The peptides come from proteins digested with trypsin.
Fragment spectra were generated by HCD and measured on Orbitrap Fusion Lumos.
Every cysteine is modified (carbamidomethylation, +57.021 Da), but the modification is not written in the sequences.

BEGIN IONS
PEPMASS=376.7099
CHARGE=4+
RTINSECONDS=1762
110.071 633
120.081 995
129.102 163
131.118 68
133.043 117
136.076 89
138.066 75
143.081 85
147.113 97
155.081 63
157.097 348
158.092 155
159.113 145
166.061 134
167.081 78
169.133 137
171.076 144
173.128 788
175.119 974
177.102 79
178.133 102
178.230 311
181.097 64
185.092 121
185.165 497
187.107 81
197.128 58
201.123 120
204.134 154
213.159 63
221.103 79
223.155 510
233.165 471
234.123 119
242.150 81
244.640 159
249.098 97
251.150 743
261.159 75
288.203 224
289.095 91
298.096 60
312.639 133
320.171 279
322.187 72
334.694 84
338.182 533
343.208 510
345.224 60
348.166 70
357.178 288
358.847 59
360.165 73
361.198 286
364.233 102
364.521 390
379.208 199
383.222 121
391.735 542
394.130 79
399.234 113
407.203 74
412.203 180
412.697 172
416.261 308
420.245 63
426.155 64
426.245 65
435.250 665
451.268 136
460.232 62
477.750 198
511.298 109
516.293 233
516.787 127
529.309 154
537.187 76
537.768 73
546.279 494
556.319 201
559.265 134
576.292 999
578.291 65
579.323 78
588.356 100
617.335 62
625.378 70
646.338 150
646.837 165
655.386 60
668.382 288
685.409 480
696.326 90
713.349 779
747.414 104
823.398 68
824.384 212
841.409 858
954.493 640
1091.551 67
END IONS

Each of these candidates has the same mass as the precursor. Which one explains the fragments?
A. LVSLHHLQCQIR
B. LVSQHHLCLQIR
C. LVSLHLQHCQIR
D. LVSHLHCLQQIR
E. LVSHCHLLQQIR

C. Looking at matched b and y ions, we get 11 for A, 5 for B, 14 for C, 7 for D and 5 for E.

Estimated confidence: very high
Assigned peaks: 175.119 [y(1)], 288.203 [y(2)], 416.261 [y(3)], 576.292 [y(4)], 713.349 [y(5)], 357.178 [y(5)^2], 841.409 [y(6)], 954.493 [y(7)], 477.750 [y(7)^2], 1091.551 [y(8)], 546.279 [y(8)^2], 364.521 [y(8)^3], 646.338 [y(10)^2], 213.159 [b(2)], 158.092 [y(1)-NH3], 399.234 [y(3)-NH3], 559.265 [y(4)-NH3], 696.326 [y(5)-NH3], 824.384 [y(6)-NH3], 412.697 [y(6)-NH3^2], 537.768 [y(8)-NH3^2], 185.165 [a(2)], 320.171 [internal SLH-H2O], 338.182 [internal SLH], 364.233 [internal LHL], 379.208 [internal HLQ], 426.155 [internal QHC], 451.268 [internal SLHL], 110.071 [imm. H], 133.043 [imm. C(cam)], 646.837 [y(10)^2 iso1]